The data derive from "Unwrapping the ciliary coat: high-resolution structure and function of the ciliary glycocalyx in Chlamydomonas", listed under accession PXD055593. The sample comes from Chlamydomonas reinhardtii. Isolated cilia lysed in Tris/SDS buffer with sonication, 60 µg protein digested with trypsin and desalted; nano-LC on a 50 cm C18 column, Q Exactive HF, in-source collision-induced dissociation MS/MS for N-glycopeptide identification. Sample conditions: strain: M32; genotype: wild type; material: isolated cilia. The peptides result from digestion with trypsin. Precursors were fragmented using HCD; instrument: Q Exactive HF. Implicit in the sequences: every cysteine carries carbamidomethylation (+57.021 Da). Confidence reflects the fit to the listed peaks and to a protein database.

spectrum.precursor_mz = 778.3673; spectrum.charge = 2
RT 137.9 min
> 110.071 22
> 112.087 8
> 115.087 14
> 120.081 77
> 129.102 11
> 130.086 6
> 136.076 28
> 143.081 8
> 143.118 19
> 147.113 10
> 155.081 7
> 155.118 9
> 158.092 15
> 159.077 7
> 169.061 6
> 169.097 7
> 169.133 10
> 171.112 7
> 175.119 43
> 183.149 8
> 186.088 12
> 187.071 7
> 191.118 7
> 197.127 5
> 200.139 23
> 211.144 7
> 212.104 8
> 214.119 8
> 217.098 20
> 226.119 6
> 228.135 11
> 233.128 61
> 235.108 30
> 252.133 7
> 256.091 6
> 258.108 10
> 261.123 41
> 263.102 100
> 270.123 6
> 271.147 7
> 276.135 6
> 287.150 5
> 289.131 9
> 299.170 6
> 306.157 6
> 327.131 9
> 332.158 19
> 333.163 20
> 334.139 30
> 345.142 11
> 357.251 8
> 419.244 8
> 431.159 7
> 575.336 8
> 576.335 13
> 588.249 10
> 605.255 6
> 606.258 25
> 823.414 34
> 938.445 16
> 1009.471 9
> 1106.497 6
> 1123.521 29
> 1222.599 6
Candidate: FDAVNADFQELMR
Match confidence: high
Other possibilities: nothing close
Molecular formula: C68H102N18O22S
Theoretical neutral mass: 1554.7137 Da
Error: +4.1 ppm
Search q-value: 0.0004
Precursor neutral mass: 1554.720 Da
Order not shown by the fragments: F1-D2, F8-E10
Matched peaks: 112.087 [Imm-R-NH3], 120.081 [Imm-F], 143.118 [int(AV-CO)], 158.092 [y(1)-NH3], 159.077 [int(DA-CO)], 171.112 [int(AV)], 175.119 [y(1)], 186.088 [int(NA)], 187.071 [int(DA)], 214.119 [int(VN)], 235.108 [a(2)], 258.108 [int(QE)], 263.102 [b(2)], 276.135 [int(FQ)], 289.131 [y(2)-NH3], 306.157 [y(2)], 334.139 [b(3)], 419.244 [y(3)], 823.414 [y(6)], 938.445 [y(7)], 1009.471 [y(8)], 1106.497 [y(9)-NH3], 1123.521 [y(9)], 1222.599 [y(10)]